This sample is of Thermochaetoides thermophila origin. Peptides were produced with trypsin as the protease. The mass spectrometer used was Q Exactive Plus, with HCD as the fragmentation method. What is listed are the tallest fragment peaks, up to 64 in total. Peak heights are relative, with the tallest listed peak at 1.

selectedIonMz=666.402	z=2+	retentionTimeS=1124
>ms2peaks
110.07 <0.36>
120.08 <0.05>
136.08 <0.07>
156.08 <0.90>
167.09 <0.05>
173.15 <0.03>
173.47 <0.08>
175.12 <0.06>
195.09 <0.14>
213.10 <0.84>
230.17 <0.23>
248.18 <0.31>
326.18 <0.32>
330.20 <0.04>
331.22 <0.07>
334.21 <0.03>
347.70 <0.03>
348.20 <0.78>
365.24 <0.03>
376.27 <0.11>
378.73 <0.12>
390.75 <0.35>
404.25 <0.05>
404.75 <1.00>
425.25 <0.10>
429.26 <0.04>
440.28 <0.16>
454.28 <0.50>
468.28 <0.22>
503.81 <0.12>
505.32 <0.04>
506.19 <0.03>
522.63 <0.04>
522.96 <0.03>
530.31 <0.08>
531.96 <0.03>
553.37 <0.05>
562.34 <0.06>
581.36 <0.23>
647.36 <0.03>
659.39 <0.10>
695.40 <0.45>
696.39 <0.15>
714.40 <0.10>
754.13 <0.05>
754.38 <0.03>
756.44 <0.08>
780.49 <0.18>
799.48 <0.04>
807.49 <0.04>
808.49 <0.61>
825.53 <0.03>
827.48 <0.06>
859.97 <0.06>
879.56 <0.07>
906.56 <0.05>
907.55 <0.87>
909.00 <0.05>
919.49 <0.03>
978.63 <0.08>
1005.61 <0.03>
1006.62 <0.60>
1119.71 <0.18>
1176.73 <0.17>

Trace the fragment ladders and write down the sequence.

With m/z 666.402 and charge 2+, the precursor has a neutral mass of 1330.789 Da.

y ladder (C-terminus first), start = water + proton (19.018):
y1 156.08: +137.06 = H
y2 213.10: +57.02 = G
y3 326.18: +113.08 = L/I
y4 425.25: +99.07 = V
Last y -> MH+ (whole peptide): 906.55 = unidentified residues

b series, N-terminal end first, starting from the mass of a proton (1.007):
b1 331.22: +330.21 = T with the terminal +229.16
b2 468.28: +137.06 = H
b3 581.36: +113.08 = L/I
b4 695.40: +114.04 = N
b5 808.49: +113.09 = L/I
b6 907.55: +99.06 = V
b7 1006.62: +99.07 = V
b8 1119.71: +113.09 = L/I
b9 1176.73: +57.02 = G
From the last b ion up to MH+ less water: 137.06 = H

For the matched peptide, (+229.16)-THINIVVIGH, the calculated mass is 1330.792 Da. Caveat: nothing in these steps tells L from I.

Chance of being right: 99%
Peak assignments: {"b5++": 404.75, "y1": 156.08, "b6": 907.55, "y2": 213.10, "b5": 808.49, "b7": 1006.62, "b6++": 454.28, "b4": 695.40, "immonium H": 110.07, "y3": 326.18, "intact tag": 230.17, "b3": 581.36, "b2": 468.28, "a5": 780.49, "b8": 1119.71, "b9": 1176.73, "a2": 440.28, "y2-H2O": 195.09, "b7++": 503.81, "y4": 425.25, "a7": 978.63, "a6": 879.56, "b1": 331.22, "a3": 553.37}